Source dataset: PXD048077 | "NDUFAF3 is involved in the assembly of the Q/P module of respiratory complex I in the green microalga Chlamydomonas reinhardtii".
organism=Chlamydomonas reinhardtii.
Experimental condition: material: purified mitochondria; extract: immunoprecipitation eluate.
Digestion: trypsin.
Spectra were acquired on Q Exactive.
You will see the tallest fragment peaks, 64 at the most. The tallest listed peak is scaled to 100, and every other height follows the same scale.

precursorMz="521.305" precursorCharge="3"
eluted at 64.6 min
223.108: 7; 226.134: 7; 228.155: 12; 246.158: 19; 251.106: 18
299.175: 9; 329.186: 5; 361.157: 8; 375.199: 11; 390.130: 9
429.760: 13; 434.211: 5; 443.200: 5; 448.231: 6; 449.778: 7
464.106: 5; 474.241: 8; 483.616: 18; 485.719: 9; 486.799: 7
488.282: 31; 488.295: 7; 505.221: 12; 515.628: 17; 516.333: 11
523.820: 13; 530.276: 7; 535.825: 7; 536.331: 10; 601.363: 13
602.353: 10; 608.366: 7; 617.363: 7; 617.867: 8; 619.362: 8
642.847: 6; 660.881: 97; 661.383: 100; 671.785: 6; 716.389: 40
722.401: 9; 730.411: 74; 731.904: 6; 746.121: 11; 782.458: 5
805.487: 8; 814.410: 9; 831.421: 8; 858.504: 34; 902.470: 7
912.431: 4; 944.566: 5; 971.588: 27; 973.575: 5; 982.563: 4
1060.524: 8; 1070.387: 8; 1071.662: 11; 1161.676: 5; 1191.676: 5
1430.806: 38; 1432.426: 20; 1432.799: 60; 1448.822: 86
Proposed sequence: LQSYVLKEILEAR
Estimated confidence: 99%
Other candidates: none in contention
Molecular formula: C71H120N18O21; Bonds covered: 11 of 12; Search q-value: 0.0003; Taxon: Chlamydomonas reinhardtii; Neutral mass: 1560.893 Da; Order taken from the database: A12-R13
Assigned peaks:
ion	m/z
y2 +AR	246.158
y3 +E	375.199
y4 +L	488.282
y5 +I	601.363
y6 +E	730.411
y7 +K	858.504
y7++	429.760
y8 +L	971.588
y9++ +V	535.825
y10++ +Y	617.363
y11++ +S	660.881
y12 +Q	1448.822
b3 +LQS	329.186
y10-H2O++	608.366
y12-H2O	1430.806
y12-NH3++	716.389
b4-H2O	474.241
prec-NH3+++	515.628
y10++ M+1	617.867
y11++ M+1	661.383